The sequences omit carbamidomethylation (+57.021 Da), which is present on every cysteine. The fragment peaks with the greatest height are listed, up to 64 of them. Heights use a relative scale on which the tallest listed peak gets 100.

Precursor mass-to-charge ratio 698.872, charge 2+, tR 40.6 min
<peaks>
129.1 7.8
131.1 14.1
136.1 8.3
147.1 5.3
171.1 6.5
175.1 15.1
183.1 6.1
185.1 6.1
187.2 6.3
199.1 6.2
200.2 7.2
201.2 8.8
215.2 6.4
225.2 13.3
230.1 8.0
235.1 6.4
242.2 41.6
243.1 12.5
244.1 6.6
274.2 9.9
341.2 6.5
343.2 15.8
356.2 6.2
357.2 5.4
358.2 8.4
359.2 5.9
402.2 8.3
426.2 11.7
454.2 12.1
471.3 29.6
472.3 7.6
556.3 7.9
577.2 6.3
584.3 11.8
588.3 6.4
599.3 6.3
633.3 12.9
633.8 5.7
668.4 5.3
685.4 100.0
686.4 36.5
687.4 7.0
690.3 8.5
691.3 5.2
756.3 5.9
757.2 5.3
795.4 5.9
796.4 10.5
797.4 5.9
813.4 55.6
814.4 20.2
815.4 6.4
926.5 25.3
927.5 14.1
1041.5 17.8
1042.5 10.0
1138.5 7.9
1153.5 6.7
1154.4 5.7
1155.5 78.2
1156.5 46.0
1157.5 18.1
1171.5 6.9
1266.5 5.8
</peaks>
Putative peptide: IQNDIQPWQVR (confidence 90%); LQNDIQPWQVR (confidence 5%)
Modifications: none
Bonds covered: 9 of 10
Interpreted peaks (best match): 685.4 [y5+], 1155.5 [y9+], 813.4 [y6+], 1156.5 [y9+ isotope], 242.2 [b2+], 686.4 [y5+ isotope], 471.3 [b4+], 926.5 [y7+], 814.4 [y6+ isotope], 1041.5 [y8+], 343.2 [y5++], 175.1 [y1+], 927.5 [y7+ isotope], 225.2 [b2-NH3+], 633.3 [y10-H2O++], 454.2 [b4-NH3+], 584.3 [b5+], 796.4 [y6-NH3+], 1042.5 [y8+ isotope], 274.2 [y2+], 402.2 [y3+], 556.3 [a5+], 472.3 [b4+ isotope], 588.3 [y4+], 356.2 [b3+], 797.4 [y6-NH3+ isotope], 795.4 [y6-H2O+], 1266.5 [y10-NH3+], 668.4 [y5-NH3+]

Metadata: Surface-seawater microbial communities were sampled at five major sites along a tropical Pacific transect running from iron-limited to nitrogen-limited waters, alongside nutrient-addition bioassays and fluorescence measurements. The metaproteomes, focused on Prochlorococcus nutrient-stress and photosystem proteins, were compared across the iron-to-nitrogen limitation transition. Conditions of this sample: organism: marine plankton community; material: filtered near-surface seawater particles. The protein sample was treated with trypsin for digestion. Source instrument: Orbitrap Fusion. Fragment masses are of low resolution, good to about 0.5 m/z.